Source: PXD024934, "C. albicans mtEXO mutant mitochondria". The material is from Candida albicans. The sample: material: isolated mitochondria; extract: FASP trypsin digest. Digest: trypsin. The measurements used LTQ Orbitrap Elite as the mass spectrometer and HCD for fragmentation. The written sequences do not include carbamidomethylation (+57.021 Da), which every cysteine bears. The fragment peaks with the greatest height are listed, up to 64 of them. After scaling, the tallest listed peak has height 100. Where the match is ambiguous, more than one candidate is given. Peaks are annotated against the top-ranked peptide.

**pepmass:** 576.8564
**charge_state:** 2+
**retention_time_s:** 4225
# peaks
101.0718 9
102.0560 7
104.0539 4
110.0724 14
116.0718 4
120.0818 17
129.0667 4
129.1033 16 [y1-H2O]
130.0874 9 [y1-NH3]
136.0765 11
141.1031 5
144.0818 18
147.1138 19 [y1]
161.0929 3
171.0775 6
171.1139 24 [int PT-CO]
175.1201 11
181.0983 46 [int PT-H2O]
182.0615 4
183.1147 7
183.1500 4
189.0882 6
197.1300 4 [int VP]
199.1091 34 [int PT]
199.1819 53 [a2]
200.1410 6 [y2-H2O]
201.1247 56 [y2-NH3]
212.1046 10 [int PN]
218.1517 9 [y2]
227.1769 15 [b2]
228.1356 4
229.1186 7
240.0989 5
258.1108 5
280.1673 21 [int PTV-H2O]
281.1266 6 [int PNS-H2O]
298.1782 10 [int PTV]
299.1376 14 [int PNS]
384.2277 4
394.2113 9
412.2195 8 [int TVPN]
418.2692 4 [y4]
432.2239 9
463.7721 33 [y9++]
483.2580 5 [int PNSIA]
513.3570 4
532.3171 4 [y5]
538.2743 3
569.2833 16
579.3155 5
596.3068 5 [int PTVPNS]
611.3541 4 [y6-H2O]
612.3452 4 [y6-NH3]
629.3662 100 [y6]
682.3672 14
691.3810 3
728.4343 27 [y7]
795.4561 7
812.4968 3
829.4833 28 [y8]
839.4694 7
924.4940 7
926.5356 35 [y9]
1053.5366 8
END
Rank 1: ILPTVPNSIAK
Certainty: almost certain, 99%
Other contenders: none in contention
Modified residues: none; Molecular formula: C53H93N13O15; Theoretical neutral mass: 1151.6914 Da; Precursor error: +5.9 ppm; Explained intensity: 71%; Cleavages seen: 8 of 10; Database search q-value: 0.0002; From protein: Elongation of fatty acids protein (CAALFM_C305280CA, Q5AN96); Position in protein: 95-105; Precursor neutral mass: 1151.698 Da; Residues whose order the peaks leave open: S8-I9